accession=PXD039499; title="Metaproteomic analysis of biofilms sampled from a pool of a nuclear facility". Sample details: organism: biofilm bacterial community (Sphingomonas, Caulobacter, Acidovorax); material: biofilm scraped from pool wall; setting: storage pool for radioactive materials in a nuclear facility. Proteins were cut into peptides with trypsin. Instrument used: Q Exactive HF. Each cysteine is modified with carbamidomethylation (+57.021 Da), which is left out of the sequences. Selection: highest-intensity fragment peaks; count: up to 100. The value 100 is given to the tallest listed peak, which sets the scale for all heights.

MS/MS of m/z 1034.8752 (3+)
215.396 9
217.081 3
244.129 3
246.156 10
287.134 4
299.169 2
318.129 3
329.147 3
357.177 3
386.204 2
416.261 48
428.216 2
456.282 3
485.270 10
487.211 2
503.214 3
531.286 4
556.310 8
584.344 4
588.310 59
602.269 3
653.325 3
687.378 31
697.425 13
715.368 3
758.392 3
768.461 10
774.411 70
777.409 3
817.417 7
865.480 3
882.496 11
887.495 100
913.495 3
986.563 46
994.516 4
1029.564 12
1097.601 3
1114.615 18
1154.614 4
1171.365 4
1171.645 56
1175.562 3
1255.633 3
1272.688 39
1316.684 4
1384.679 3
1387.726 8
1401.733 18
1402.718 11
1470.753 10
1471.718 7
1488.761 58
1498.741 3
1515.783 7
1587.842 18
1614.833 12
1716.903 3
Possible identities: {"VIKDQIANFGTEAQVSETGQVLSVGDGIAR": 0.99}
Elemental formula: C133H220N38O47 | Share of listed intensity explained: 90%
Explained peaks: 217.081 is SE internal | 244.129 is KD internal | 246.156 is y2 | 287.134 is TGQ internal | 299.169 is IAN internal | 318.129 is SET internal | 329.147 is EAQ internal | 357.177 is DQI internal | 386.204 is AQVS internal | 416.261 is y4 | 428.216 is DQIA internal | 456.282 is b4 | 485.270 is y10-NH3 2+ | 531.286 is y5 | 584.344 is b5 | 588.310 is y6 | 687.378 is y7 | 697.425 is b6 | 758.392 is b14 2+ | 768.461 is b7 | 774.411 is y8 | 865.480 is b8-NH3 | 882.496 is b8 | 887.495 is y9 | 986.563 is y10 | 1029.564 is b9 | 1097.601 is y11-NH3 | 1114.615 is y11 | 1154.614 is y12-NH3 | 1171.645 is y12 | 1272.688 is y13 | 1316.684 is b12 | 1387.726 is b13 | 1401.733 is y14 | 1470.753 is y15-H2O | 1488.761 is y15 | 1498.741 is b14-NH3 | 1515.783 is b14 | 1587.842 is y16 | 1614.833 is b15